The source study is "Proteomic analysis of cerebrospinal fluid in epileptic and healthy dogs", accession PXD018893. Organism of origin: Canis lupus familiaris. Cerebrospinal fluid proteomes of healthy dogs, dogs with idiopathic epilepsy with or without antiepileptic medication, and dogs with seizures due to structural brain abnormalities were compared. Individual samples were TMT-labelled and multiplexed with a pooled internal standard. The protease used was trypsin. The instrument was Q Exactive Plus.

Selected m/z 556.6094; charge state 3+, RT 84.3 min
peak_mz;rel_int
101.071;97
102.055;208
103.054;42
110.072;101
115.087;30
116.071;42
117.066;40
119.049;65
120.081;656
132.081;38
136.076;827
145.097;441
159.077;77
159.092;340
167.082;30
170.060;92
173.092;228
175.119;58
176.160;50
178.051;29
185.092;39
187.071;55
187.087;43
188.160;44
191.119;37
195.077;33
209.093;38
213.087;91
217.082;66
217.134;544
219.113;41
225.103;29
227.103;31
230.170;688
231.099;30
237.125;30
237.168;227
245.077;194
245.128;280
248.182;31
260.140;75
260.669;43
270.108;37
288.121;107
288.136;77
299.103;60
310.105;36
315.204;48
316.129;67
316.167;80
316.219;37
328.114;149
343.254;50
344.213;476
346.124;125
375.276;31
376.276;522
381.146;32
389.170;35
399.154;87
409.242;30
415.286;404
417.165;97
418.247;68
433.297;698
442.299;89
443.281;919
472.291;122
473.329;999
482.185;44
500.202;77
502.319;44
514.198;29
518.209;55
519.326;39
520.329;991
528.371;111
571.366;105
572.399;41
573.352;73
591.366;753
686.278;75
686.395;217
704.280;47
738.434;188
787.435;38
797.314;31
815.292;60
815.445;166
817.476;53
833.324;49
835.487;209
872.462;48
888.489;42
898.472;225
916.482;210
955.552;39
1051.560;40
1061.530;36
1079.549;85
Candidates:
- TADETWEPFASGK[+229.1629], 0.99
Mods: a TMT 6/10/11-plex tag on K13 | Formula: C72[13C]4H111N16[15N]O25 | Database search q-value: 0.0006 | Protein: Transthyretin (TTR, A0A8C0YWX6) | Protein positions: 56-68 | Order taken from the database: T1-A2, W6-E7
Explained peaks: 376.276 -> y1; 433.297 -> y2; 520.329 -> y3; 260.669 -> y3++; 591.366 -> y4; 738.434 -> y5; 835.487 -> y6; 418.247 -> y6++; 173.092 -> b2; 288.121 -> b3; 417.165 -> b4; 518.209 -> b5; 833.324 -> b7; 415.286 -> y2-H2O; 502.319 -> y3-H2O; 573.352 -> y4-H2O; 817.476 -> y6-H2O; 409.242 -> y6-H2O++; 270.108 -> b3-H2O; 399.154 -> b4-H2O; 500.202 -> b5-H2O; 686.278 -> b6-H2O; 145.097 -> a2; 316.167 -> internal-PFA; 328.114 -> internal-DET-H2O; 346.124 -> internal-DET; 102.055 -> Imm-E; 120.081 -> Imm-F; 159.092 -> Imm-W; 230.170 -> cleaved tag